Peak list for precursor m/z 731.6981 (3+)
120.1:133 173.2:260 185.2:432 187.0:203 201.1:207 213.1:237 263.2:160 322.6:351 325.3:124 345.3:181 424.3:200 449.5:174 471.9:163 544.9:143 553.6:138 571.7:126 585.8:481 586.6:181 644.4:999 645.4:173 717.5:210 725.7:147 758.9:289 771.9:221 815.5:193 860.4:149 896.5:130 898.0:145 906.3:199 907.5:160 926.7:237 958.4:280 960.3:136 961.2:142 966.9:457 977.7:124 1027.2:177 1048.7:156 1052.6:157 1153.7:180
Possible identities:
#1 VLADC[Carbamidomethyl]RDSGITVFDPVSWR (0.90)
Mods: carbamidomethylation on C5; Elemental formula: C96H149N27O30S; Theoretical neutral mass: 2192.0684 Da; Matched intensity: 36%; Bonds covered: 5 of 18; Measured neutral mass: 2192.072 Da
Fragment annotation:
120.1 133 F immonium
173.2 260 unassigned
185.2 432 a2
187.0 203 unassigned
201.1 207 unassigned
213.1 237 b2
263.2 160 unassigned
322.6 351 y5 2+
325.3 124 unassigned
345.3 181 unassigned
424.3 200 unassigned
449.5 174 unassigned
471.9 163 unassigned
544.9 143 unassigned
553.6 138 y9 2+
571.7 126 unassigned
585.8 481 b11-H2O 2+
586.6 181 unassigned
644.4 999 y5 or b12 2+
645.4 173 unassigned
717.5 210 unassigned
725.7 147 precursor-H2O 3+
758.9 289 unassigned
771.9 221 unassigned
815.5 193 unassigned
860.4 149 unassigned
896.5 130 unassigned
898.0 145 y15 2+
906.3 199 y7
907.5 160 unassigned
926.7 237 unassigned
958.4 280 unassigned
960.3 136 unassigned
961.2 142 unassigned
966.9 457 unassigned
977.7 124 unassigned
1027.2 177 unassigned
1048.7 156 unassigned
1052.6 157 unassigned
1153.7 180 unassigned

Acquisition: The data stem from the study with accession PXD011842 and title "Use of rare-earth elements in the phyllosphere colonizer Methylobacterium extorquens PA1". The material is from Methylorubrum extorquens PA1. Recorded for this sample: strain: PA1; material: bacterial cells. Enzyme: trypsin. MS2 spectra: HCD, acquired on Orbitrap Fusion. Expect fragment mass errors of up to 0.5 m/z.